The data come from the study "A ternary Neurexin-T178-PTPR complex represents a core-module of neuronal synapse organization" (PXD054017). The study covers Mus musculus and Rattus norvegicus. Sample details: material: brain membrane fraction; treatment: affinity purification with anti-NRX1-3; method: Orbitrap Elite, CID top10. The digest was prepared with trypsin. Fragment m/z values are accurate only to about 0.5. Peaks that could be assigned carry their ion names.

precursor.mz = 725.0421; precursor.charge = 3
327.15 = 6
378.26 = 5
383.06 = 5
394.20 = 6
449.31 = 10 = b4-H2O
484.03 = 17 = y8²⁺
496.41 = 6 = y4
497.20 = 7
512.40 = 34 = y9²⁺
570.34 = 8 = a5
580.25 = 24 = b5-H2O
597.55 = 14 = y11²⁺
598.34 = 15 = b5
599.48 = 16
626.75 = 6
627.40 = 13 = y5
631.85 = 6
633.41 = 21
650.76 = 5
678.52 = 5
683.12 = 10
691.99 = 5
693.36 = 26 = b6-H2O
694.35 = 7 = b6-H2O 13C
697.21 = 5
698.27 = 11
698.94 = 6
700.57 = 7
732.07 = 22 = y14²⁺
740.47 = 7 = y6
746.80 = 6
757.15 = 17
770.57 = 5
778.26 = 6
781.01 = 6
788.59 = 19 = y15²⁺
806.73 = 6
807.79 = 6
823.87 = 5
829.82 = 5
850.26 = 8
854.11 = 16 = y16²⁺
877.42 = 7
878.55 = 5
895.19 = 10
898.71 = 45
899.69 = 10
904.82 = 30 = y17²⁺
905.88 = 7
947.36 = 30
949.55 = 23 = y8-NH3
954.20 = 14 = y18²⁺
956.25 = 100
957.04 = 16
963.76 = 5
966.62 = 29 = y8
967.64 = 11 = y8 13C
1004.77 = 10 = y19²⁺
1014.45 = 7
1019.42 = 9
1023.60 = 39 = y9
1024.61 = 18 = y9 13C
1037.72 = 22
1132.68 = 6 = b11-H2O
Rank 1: (+27.99)-HTVTMIPGDGIGPELMLHVK
Match confidence: medium, 75%
Not ruled out: HT(+27.99)VTMIPGDGIGPELMLHVK - very low, 10%
Measured neutral mass: 2172.104 Da